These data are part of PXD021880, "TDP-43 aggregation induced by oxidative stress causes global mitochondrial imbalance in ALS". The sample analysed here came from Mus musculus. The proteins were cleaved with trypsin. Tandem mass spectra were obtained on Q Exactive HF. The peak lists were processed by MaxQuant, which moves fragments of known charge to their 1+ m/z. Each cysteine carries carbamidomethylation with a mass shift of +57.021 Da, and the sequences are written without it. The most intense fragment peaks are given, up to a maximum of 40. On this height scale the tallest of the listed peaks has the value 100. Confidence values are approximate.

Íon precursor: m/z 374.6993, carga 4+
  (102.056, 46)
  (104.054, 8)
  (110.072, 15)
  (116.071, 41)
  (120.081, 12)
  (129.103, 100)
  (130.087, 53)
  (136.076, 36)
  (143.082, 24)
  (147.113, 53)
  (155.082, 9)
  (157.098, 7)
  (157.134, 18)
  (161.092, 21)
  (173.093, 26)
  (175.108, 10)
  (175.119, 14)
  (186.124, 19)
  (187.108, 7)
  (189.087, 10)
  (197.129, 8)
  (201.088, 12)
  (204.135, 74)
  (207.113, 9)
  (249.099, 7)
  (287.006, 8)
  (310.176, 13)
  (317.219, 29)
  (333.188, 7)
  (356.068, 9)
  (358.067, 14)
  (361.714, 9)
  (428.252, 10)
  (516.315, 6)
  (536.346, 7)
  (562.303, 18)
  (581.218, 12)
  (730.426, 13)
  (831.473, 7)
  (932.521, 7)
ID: AEKVHELNEEIGK
Estimated probability: 0.90
Modified residues: none
Formula: C64H106N18O23
Calculated monoisotopic mass: 1494.7678 Da
Mass error: +0.2 ppm
From protein: Putative RNA-binding protein Luc7-like 1 (Luc7l, Q9CYI4)
Residues: 123-135
Organism: Mus musculus
Residues the ladder does not order: A1-E2, K3-V4, H5-E10
Annotated peaks: 102.056 -> immonium E, 110.072 -> immonium H, 129.103 -> y1-H2O, 130.087 -> y1-NH3, 147.113 -> y1, 173.093 -> a2, 186.124 -> y2-H2O, 187.108 -> y2-NH3, 201.088 -> b2, 204.135 -> y2, 317.219 -> y3, 428.252 -> b4